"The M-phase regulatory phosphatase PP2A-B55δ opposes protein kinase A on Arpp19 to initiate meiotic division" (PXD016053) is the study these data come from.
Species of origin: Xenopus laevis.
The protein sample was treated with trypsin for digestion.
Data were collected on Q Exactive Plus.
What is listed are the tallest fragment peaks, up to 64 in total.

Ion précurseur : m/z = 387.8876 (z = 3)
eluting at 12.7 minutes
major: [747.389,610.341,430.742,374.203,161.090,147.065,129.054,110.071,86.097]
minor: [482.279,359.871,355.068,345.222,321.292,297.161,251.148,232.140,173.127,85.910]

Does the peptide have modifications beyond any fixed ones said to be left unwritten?
Negative.

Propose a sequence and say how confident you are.
TSILHQHIGR, 99%

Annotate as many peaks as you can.
86.097	imm(L/I)
110.071	imm(H)
161.090	a2
232.140	y2
251.148	int LH
297.161	y5-NH3++
345.222	y3
374.203	y6++
430.742	y7++
482.279	y4
610.341	y5
747.389	y6

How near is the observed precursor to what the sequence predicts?
The theoretical m/z is 387.8878, which gives an error of -0.4 ppm.

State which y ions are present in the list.
y2, y3, y4, y5, y6 and y7.